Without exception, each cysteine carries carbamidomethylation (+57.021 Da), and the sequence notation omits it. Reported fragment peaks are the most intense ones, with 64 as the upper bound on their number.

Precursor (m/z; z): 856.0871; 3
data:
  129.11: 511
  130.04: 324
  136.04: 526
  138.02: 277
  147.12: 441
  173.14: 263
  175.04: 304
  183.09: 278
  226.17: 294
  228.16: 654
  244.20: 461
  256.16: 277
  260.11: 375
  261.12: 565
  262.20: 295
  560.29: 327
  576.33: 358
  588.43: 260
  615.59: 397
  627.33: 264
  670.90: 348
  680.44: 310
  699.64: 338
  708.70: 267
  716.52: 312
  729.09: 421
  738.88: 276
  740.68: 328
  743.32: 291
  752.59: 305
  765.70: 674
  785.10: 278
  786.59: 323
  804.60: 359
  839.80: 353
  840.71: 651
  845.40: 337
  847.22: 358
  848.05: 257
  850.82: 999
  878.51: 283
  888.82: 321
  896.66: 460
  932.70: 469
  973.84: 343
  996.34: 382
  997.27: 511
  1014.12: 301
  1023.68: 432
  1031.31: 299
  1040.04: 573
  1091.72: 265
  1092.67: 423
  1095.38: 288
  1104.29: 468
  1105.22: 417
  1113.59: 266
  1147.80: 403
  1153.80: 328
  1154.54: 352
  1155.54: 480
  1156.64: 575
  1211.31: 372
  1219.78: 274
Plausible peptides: {"K[Formyl]VQHELDEAEERADIAESQVNK": "fairly high"}
Formula: C106H172N32O42 | Precursor mass error: +3.4 ppm | Precursor neutral mass: 2565.239 Da
What each peak is: a2 (228.16); b18++ (1040.04); y2 (261.12); a1 or y1-H2O (129.11); b19++ (1104.29); b15++ (896.66); y1 (147.12); y18++ (1023.68); b17++ (996.34); b14++ (839.80); y15++ (845.40); b20++ (1153.80); y12++ (680.44); b19-H2O++ or b19-NH3++ (1095.38); b7 (878.51); b2 (256.16)

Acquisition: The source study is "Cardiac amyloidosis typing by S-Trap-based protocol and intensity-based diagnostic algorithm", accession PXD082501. Sample: Homo sapiens. Conditions of this sample: material: endomyocardial biopsy, amyloid-rich microdissected area; clinical group: cardiac amyloidosis; extract: S-Trap tryptic digest. Digestion of the proteins employed trypsin. Data were collected with HCD fragmentation on Orbitrap Fusion. Fragment masses are of low resolution, good to about 0.5 m/z.